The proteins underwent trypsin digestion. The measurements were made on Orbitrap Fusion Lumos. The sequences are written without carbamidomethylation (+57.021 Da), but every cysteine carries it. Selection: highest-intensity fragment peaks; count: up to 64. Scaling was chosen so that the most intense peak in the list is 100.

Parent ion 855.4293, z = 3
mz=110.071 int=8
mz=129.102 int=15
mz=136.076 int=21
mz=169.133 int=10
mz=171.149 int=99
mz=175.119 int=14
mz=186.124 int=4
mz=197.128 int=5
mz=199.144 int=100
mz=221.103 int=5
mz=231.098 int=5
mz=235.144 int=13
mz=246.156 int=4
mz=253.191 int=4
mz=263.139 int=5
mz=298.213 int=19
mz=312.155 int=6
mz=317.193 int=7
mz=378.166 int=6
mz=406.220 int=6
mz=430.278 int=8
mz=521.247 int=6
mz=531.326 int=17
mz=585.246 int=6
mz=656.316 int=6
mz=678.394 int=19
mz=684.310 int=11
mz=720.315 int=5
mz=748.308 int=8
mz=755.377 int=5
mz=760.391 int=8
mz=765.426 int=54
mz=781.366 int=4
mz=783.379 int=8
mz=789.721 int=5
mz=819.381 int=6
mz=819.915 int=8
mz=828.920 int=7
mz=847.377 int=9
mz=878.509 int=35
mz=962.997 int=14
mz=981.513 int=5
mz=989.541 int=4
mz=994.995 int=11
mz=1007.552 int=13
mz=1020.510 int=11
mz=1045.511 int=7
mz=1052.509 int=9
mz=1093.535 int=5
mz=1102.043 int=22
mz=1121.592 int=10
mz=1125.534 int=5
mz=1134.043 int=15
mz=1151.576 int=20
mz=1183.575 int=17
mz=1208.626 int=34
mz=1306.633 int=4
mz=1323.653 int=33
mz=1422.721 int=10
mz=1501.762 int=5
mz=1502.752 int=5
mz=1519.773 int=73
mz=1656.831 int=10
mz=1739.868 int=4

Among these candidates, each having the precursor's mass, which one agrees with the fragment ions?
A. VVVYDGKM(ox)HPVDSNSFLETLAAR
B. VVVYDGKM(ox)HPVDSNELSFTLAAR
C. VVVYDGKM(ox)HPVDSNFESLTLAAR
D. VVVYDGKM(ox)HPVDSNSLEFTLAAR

Selected: B, VVVYDGKM(ox)HPVDSNELSFTLAAR. Matching b and y ions: 21 for A, 24 for B, 21 for C and 22 for D.

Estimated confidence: 99%
Annotated peaks:
110.071 immonium H
136.076 immonium Y
169.133 internal PV-CO
171.149 a2
175.119 y1
186.124 internal GK
197.128 internal PV
199.144 b2
235.144 internal VY-CO
246.156 y2
263.139 internal VY
298.213 b3
312.155 internal PVD
317.193 y3
378.166 internal VYD
430.278 y4
531.326 y5
678.394 y6
760.391 y14 2+
765.426 y7
819.915 y15-H2O 2+
828.920 y15 2+
878.509 y8
962.997 y18-CH4SO 2+
981.513 b9-CH4SO
989.541 y9-H2O
994.995 y18 2+
1007.552 y9
1020.510 y19-CH4SO 2+
1045.511 b9
1052.509 y19 2+
1102.043 y20-CH4SO 2+
1121.592 y10
1125.534 b10-NH3
1134.043 y20 2+
1151.576 y21-CH4SO 2+
1183.575 y21 2+
1208.626 y11
1306.633 y12-NH3
1323.653 y12
1422.721 y13
1501.762 y14-H2O
1502.752 y14-NH3
1519.773 y14
1656.831 y15
1739.868 y16-CH4SO